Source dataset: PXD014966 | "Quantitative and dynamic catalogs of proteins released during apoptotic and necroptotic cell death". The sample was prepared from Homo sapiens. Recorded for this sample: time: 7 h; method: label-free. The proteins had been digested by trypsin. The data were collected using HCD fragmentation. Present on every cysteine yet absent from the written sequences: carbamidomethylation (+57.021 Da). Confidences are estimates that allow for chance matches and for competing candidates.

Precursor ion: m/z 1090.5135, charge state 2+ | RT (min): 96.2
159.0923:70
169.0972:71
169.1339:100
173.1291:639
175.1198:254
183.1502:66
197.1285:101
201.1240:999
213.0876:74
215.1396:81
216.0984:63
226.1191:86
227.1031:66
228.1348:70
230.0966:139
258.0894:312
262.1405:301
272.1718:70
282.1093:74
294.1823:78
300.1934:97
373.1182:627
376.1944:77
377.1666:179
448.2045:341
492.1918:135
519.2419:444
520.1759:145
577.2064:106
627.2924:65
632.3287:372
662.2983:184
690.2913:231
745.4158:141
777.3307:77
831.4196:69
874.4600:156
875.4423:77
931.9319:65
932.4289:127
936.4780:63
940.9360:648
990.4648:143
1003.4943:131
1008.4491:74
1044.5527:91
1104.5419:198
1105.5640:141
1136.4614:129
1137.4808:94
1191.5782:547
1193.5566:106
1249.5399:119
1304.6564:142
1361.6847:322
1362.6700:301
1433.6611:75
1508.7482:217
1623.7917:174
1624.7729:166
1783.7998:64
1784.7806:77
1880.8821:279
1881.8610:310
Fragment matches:
| m/z | ion |
|---|---|
| 262.1405 | y2 +DK |
| 377.1666 | y3 +D |
| 448.2045 | y4 +A |
| 519.2419 | y5 +A |
| 632.3287 | y6 +L |
| 745.4158 | y7 +I |
| 874.4600 | y8 +E |
| 1003.4943 | y9 +E |
| 1104.5419 | y10 +T |
| 1191.5782 | y11 +S |
| 1304.6564 | y12 +L |
| 1361.6847 | y13 +G |
| 1508.7482 | y14 +F |
| 1623.7917 | y15 +D |
| 1783.7998 | y16 +C |
| 1880.8821 | y17 +P |
| 940.9360 | y17++ |
| 990.4648 | y18++ +V |
| 201.1240 | b2 +TV |
| 300.1934 | b3 +V |
| 931.9319 | y17-H2O++ |
| 932.4289 | y17-NH3++ |
| 173.1291 | a2 |
| 169.1339 | VP-CO internal |
| 197.1285 | VP internal |
| 230.0966 | PC-CO internal |
| 258.0894 | PC internal |
| 373.1182 | PCD internal |
| 577.2064 | PCDFG internal |
| 690.2913 | PCDFGL internal |
Shortlist:
  TVVPCDFGLSTEEILAADDK 0.90
Formula: C94H150N22O35S; Theoretical neutral mass: 2179.0355 Da; Intensity explained: 69%; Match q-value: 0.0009; Protein match: Protein KRI1 homolog (KRI1, Q8N9T8); Position in protein: 527-546; Protein's organism: Homo sapiens; Observed mass: 2179.012 Da